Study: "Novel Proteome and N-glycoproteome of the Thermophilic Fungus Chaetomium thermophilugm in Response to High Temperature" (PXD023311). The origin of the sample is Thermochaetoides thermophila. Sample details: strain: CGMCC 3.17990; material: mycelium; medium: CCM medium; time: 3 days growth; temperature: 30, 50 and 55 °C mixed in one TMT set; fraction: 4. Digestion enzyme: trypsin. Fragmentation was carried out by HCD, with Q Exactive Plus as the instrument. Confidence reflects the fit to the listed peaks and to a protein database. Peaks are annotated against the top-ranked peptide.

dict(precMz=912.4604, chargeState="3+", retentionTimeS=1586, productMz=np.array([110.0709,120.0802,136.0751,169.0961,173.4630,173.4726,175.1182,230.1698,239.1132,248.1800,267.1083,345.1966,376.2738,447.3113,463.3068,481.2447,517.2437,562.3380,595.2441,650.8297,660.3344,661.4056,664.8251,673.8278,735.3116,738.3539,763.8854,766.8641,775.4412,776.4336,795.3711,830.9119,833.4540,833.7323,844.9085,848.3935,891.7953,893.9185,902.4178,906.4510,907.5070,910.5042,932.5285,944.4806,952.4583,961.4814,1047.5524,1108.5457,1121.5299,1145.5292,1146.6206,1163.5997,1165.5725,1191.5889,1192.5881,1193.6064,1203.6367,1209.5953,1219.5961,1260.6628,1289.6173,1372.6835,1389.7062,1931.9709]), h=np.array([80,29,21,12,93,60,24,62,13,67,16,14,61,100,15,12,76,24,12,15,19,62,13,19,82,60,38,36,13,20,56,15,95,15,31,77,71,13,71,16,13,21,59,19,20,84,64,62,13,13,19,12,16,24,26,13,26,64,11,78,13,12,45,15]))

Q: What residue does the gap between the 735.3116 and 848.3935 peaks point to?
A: The gap amounts to 113.0819; the matching residue is leucine or isoleucine (L/I) at residue mass 113.0841.

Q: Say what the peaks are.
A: {"376.2738": "y1 +K[+229.1629]", "447.3113": "y2 +A", "562.3380": "y3 +D", "661.4056": "y4 +V", "776.4336": "y5 +D", "833.4540": "y6 +G", "932.5285": "y7 +V", "1047.5524": "y8 +D", "1146.6206": "y9 +V", "1203.6367": "y10 +G", "1260.6628": "y11 +G", "1389.7062": "y12 +E", "763.8854": "y13++ +H", "944.4806": "y16++ +LFT", "345.1966": "b1 +[+229.1629]-D", "517.2437": "b3 +GD", "735.3116": "b4 +W[+31.9898]", "848.3935": "b5 +I", "961.4814": "b6 +L", "1108.5457": "b7 +F", "1209.5953": "b8 +T", "673.8278": "b9++ +H", "738.3539": "b10++ +E", "766.8641": "b11++ +G", "795.3711": "b12++ +G", "844.9085": "b13++ +V", "902.4178": "b14++ +D", "1372.6835": "y12-NH3", "1191.5889": "b8-H2O", "664.8251": "b9-H2O++", "906.4510": "prec-H2O+++", "239.1132": "internal-TH", "267.1083": "internal-HE", "110.0709": "imm H", "120.0802": "imm F", "230.1698": "tag ion", "1192.5881": "b8-H2O isotope"}

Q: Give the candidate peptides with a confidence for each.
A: [+229.1629]-DGDW[+31.9898]ILFTHEGGVDVGDVDAK[+229.1629] [0.90]

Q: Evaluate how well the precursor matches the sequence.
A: The computed m/z is 912.4570; the error is therefore +3.7 ppm.